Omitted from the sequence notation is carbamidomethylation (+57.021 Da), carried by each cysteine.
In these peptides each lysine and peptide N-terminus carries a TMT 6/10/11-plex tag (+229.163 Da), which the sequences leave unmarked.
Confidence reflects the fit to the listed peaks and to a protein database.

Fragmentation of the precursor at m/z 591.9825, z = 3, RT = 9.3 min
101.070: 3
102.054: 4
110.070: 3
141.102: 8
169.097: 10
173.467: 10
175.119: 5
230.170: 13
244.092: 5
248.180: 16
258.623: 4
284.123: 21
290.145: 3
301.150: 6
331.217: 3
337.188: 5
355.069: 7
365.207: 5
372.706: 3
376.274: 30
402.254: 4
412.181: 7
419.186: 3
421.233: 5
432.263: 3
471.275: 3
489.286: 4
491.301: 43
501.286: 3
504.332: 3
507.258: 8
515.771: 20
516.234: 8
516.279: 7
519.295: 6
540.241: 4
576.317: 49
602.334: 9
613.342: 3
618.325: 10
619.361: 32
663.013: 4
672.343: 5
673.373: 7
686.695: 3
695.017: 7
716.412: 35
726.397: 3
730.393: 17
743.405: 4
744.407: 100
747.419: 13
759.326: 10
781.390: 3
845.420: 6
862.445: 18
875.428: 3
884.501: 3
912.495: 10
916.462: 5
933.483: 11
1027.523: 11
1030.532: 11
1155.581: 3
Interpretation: TTSGPAPADQQDK 99%
Mods: only the fixed ones; Error: -3.0 ppm; Intensity explained: 78%; Backbone bonds with an ion: 12 of 12; Protein's organism: Chaetomium thermophilum; Precursor neutral mass: 1772.926 Da
Explained peaks: 101.070 imm(Q), 141.102 int PA-CO, 169.097 int PA, 230.170 intact tag, 244.092 int DQ, 284.123 int PAD, 331.217 b1, 337.188 int PAPA, 365.207 y4-H2O++, 376.274 y1, 412.181 int PADQ, 432.263 b2, 491.301 y2, 501.286 b3-H2O, 507.258 y7-NH3++, 515.771 y7++, 519.295 b3, 540.241 int PADQQ, 576.317 b4, 602.334 y3-NH3, 619.361 y3, 673.373 b5, 716.412 a6, 726.397 b6-H2O, 730.393 y4-NH3, 744.407 b6, 747.419 y4, 845.420 y5-NH3, 862.445 y5, 884.501 a8, 912.495 b8, 916.462 y6-NH3, 933.483 y6, 1027.523 b9, 1030.532 y7, 1155.581 b10

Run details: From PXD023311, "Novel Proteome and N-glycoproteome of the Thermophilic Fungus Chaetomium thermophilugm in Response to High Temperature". Origin (species): Thermochaetoides thermophila. Recorded for this sample: strain: CGMCC 3.17990; material: mycelium; medium: CCM medium; time: 3 days growth; temperature: 30, 50 and 55 °C mixed in one TMT set; fraction: 5. Digestion was done with trypsin. Instrument: Q Exactive Plus; fragmentation: HCD.